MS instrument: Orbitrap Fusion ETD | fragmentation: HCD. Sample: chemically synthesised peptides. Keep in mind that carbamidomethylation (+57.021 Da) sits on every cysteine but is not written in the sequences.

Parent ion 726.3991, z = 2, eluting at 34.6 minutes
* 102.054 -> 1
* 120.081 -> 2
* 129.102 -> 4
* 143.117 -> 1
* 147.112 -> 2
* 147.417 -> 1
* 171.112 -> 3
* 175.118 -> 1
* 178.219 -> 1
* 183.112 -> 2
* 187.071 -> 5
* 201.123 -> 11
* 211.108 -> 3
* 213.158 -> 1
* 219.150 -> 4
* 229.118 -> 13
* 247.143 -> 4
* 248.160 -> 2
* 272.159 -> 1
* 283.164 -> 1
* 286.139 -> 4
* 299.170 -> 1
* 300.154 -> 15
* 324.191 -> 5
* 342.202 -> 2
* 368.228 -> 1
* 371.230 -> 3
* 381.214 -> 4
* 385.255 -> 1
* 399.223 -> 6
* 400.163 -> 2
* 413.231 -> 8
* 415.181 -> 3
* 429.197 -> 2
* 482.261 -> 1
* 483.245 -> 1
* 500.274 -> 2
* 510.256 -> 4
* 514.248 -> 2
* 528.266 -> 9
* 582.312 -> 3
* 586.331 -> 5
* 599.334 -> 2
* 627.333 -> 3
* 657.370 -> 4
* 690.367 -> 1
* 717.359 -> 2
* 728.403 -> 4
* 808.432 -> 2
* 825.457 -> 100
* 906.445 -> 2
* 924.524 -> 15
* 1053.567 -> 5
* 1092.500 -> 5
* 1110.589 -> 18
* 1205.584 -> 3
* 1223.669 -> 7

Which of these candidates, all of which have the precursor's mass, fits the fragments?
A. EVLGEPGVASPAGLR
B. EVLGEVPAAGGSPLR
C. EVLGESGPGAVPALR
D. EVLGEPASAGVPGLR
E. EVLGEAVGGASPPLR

The answer is B. Matched b and y ions stand at 9 for A, 16 for B, 9 for C, 9 for D and 10 for E.

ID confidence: very strong, 99%
Fragment ions: 825.457 y9; 1110.589 y12; 924.524 y10; 300.154 int. LGE; 229.118 b2; 201.123 a2; 528.266 b5; 413.231 y9(2+); 1223.669 y13; 399.223 b4; 187.071 int. GE; 586.331 y6; 1053.567 y11; 324.191 b3-H2O; 657.370 y7; 728.403 y8; 381.214 b4-H2O; 510.256 b5-H2O; 286.139 int. GEV; 171.112 int. LG; 371.230 a4; 211.108 b2-H2O; 627.333 b6; 808.432 y9-NH3; 342.202 b3; 500.274 a5; 599.334 a6; 385.255 y3; 175.118 y1; 143.117 int. LG-CO; 213.158 int. VL; 102.054 a1; 368.228 y3-NH3